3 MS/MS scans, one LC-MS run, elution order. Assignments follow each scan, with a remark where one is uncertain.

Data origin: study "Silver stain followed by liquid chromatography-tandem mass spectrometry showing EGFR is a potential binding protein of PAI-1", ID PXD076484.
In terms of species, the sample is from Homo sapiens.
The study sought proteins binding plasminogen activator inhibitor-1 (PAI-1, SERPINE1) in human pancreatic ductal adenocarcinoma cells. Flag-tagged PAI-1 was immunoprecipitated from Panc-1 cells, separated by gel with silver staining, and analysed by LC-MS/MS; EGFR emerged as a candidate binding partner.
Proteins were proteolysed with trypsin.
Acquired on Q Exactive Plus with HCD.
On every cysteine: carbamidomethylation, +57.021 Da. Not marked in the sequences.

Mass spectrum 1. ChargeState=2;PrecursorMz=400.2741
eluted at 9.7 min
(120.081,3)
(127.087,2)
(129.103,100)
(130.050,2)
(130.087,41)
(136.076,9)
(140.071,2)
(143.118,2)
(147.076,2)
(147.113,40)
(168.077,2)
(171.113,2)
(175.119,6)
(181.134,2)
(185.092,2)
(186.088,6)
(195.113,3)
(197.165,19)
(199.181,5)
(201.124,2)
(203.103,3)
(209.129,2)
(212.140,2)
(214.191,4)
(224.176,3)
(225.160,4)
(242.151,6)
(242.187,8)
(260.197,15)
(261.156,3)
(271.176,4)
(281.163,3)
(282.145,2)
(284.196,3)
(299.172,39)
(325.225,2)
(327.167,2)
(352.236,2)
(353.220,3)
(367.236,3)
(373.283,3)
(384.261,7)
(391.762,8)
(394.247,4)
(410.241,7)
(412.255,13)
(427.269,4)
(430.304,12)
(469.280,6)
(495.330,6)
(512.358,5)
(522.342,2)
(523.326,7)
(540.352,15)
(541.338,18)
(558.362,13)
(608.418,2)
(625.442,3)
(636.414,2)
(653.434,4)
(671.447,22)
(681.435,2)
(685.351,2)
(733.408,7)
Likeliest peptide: KIQGLLK
Probability correct: 0.99
What each peak is: y1-H2O = 129.103, y1-NH3 = 130.087, y1 = 147.113, int IQG = 299.172, y6 = 671.447, y5-NH3 = 541.338, y2 = 260.197, b5 = 540.352, int IQGL = 412.255, y5 = 558.362, y4 = 430.304, parent-NH3++ = 391.762, b2 = 242.187, b4-NH3 = 410.241, b5-NH3 = 523.326, int IQ = 242.151, int QG = 186.088, a5 = 512.358, b2-NH3 = 225.160, b4 = 427.269, a2 = 214.191, b6 = 653.434, int GLL = 284.196, a6 = 625.442, y3 = 373.283, b2-H2O = 224.176, b3-NH3 = 353.220, b3-H2O = 352.236, b5-H2O = 522.342, b6-NH3 = 636.414, int GL = 171.113, int GL-CO = 143.118

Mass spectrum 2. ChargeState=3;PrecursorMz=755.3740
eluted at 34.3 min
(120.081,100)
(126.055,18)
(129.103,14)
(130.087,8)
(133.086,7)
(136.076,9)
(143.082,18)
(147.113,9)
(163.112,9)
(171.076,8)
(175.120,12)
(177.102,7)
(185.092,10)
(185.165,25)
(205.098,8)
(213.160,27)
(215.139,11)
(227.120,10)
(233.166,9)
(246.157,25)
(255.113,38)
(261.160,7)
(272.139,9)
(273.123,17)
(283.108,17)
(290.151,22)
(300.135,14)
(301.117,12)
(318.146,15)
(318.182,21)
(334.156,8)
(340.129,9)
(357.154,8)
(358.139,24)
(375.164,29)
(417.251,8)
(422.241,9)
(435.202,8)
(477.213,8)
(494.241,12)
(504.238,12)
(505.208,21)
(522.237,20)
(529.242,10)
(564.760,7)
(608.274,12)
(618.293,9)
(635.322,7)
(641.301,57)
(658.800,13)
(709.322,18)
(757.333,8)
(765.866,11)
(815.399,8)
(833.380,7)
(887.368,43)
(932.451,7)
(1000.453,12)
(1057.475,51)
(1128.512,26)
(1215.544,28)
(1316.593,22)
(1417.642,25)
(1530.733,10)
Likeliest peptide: not identified

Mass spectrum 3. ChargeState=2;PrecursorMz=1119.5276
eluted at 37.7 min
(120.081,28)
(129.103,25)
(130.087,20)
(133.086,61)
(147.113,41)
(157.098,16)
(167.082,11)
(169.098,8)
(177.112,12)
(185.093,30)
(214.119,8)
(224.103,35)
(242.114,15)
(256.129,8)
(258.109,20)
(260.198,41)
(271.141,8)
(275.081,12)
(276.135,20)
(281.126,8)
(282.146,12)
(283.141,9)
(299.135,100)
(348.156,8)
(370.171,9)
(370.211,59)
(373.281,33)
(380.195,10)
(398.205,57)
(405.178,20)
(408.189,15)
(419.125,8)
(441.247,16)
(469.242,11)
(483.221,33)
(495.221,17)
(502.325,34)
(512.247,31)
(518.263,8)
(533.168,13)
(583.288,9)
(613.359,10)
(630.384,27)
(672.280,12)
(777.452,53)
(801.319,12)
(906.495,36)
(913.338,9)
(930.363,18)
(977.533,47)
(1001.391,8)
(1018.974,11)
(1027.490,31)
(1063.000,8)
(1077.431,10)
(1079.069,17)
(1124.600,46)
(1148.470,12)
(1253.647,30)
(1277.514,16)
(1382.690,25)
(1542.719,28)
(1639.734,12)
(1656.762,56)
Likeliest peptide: [Acetyl]-AAPSGGVNCEEFAEFQELLK
Probability correct: 0.99
What each peak is: int PSGG = 299.135, int PSGGV = 398.205, y13 = 1656.762, y6 = 777.452, y8 = 977.533, y9 = 1124.600, y1 = 147.113, y2 = 260.198, y7 = 906.495, int PSG-H2O = 224.103, y4 = 502.325, b6 = 483.221, y3 = 373.281, int PSGGVN = 512.247, y18++ = 1027.490, b2 = 185.093, y10 = 1253.647, y12 = 1542.719, immonium F = 120.081, y5 = 630.384, y11 = 1382.690, y1-H2O = 129.103, y1-NH3 = 130.087, int FQ = 276.135, int QE = 258.109, int EFQ = 405.178, int FAEF = 495.221, a2 = 157.098, b5-H2O = 408.189, int PSG = 242.114, int NCEE = 533.168, b3 = 282.146, y13-NH3 = 1639.734, int NC = 275.081, b2-H2O = 167.082, y18-NH3++ = 1018.974, y5-NH3 = 613.359, int EFA = 348.156, int CEE = 419.125, int VN = 214.119, int GVN = 271.141, y19++ = 1063.000, int FQEL = 518.263, int APS = 256.129, int AP = 169.098